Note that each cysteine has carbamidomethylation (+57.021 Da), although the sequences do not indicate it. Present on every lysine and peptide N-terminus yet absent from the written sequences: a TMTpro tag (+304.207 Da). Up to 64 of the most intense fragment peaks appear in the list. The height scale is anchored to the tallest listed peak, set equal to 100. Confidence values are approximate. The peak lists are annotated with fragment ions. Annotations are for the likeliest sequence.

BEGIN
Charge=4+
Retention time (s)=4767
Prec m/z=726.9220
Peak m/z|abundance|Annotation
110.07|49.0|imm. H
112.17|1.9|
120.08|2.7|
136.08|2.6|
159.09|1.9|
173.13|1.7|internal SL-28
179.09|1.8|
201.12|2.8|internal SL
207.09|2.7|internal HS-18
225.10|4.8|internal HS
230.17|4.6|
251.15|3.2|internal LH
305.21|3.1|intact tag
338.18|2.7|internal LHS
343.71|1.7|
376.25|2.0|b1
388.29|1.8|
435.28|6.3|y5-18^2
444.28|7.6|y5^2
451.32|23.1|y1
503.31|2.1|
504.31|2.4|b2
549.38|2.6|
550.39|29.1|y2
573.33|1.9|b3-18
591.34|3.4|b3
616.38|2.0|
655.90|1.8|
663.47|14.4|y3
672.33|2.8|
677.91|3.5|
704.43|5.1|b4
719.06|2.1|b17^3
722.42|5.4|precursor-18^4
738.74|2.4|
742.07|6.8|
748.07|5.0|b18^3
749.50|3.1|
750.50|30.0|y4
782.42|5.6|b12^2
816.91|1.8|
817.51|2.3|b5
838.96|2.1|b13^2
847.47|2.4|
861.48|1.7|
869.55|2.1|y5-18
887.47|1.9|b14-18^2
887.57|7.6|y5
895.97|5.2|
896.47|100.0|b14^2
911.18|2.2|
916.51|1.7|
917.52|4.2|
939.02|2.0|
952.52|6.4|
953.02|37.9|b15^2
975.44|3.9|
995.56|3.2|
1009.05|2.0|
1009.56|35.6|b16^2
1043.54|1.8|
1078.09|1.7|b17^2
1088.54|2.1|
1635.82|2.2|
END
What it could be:
1. AQSLLSTDREASIDILHSIVK (99%)
Monoisotopic mass: 2903.6577 Da; Precursor mass error: +0.4 ppm; Bonds covered: 14 of 20; Taxon: Homo sapiens; Measured neutral mass: 2903.659 Da; Order not shown by the fragments: S6-S12

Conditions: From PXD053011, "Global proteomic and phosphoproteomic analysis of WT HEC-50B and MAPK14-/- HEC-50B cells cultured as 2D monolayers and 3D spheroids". Source species: Homo sapiens. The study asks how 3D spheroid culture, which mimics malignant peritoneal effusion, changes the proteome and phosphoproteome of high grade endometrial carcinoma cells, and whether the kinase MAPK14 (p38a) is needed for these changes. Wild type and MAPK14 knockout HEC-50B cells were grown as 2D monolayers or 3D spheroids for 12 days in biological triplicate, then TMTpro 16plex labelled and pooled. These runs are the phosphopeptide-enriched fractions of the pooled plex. Sample conditions: strain: HEC-50B; material: cells; time: 12 days culture; extract: phosphopeptides (Fe-NTA enrichment); mixed conditions: wild type and MAPK14 knockout, 2D monolayer and 3D spheroid; fraction: 2. The protease here was trypsin. The peptide ions were fragmented by HCD; the mass spectrometer was Orbitrap Exploris 480.